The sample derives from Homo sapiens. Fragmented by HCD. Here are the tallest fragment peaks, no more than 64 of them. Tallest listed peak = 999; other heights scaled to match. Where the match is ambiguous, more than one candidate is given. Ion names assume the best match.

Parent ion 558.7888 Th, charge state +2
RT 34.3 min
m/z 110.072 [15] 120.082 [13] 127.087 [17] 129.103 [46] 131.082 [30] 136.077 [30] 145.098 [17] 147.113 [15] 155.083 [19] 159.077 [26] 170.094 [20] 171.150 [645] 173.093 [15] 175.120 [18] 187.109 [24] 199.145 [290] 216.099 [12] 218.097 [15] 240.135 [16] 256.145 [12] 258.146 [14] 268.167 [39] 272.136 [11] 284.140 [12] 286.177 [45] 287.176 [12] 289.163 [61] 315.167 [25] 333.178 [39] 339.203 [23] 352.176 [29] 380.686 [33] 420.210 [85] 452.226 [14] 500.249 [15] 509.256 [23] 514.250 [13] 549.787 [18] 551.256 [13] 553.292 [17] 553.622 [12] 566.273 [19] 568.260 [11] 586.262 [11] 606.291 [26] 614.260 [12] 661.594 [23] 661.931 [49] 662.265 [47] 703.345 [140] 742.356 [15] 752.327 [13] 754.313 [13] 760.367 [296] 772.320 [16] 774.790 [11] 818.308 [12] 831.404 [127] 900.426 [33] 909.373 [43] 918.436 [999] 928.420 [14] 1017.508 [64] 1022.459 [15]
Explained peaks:
918.436 → y9
171.150 → a2
760.367 → y7
199.145 → b2
703.345 → y6
831.404 → y8
420.210 → y4
1017.508 → y10
129.103 → y1-H2O
286.177 → b3
268.167 → b3-H2O
333.178 → y3
900.426 → y9-H2O
380.686 → y7^2+
131.082 → internal SA-CO
352.176 → y6^2+
606.291 → y5
159.077 → internal SA
315.167 → y3-H2O
187.109 → internal VS
509.256 → y10^2+
339.203 → b4-H2O
155.083 → internal GP
549.787 → precursor-H2O^2+
127.087 → internal GP-CO
147.113 → y1
500.249 → y10-H2O^2+
742.356 → y7-H2O
258.146 → y2-H2O
216.099 → internal SAG
256.145 → internal PW-CO
284.140 → internal PW
Putative peptide: VVSAGPWSGEK
Confidence in the match: confident, 99%
Mods: none
Mass error: +1.7 ppm
Intensity explained: 84%
Stretches of unproven order: G9-E10